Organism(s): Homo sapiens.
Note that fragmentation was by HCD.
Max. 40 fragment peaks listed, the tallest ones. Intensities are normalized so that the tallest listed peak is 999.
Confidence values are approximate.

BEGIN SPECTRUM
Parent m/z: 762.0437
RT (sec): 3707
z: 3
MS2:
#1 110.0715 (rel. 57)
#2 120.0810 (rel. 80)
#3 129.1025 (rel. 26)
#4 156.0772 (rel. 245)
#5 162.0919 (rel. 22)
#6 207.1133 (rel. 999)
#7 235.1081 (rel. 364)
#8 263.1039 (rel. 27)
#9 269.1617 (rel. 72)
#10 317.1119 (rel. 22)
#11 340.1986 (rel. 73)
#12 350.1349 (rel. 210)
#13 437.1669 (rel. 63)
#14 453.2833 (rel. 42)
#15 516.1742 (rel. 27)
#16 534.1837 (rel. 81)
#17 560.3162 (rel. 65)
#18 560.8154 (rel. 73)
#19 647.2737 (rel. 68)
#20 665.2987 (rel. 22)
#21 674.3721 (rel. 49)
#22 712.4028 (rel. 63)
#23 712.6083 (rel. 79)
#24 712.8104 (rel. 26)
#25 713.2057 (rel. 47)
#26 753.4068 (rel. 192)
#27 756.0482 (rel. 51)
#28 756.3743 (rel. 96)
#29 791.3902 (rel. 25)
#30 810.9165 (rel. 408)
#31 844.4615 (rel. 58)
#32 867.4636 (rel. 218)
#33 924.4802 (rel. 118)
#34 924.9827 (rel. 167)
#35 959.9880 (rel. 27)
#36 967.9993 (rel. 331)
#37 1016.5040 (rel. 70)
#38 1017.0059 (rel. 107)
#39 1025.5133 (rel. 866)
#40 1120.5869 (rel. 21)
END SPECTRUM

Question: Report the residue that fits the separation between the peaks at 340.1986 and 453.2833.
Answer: A difference of 113.0847 is observed; it matches leucine or isoleucine (L/I), residue mass 113.0841.

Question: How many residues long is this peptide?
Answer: Number of residues: 20.

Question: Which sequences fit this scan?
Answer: SFDSNLDGTLDFKEYVIALH
Match confidence: near certain
Lower-ranked matches: none

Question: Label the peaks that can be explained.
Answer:
m/z 110.07: immonium H
m/z 120.08: immonium F
m/z 156.08: y1+
m/z 207.11: a2+
m/z 235.11: b2+
m/z 263.10: int(FD)
m/z 269.16: y2+
m/z 317.11: int(DSN)
m/z 340.20: y3+
m/z 350.13: b3+
m/z 437.17: b4+
m/z 453.28: y4+
m/z 534.18: b5-NH3+
m/z 560.32: y9++
m/z 560.82: y9++ M+1
m/z 647.27: b6-NH3+
m/z 674.37: y11++
m/z 753.41: y13++
m/z 756.05: precursor-H2O+++
m/z 756.37: precursor-NH3+++
m/z 810.92: y14++
m/z 844.46: y7+
m/z 867.46: y15++
m/z 924.48: y16++
m/z 924.98: y16++ M+1
m/z 968.00: y17++
m/z 1016.50: y18-H2O++
m/z 1017.01: y18-NH3++
m/z 1025.51: y18++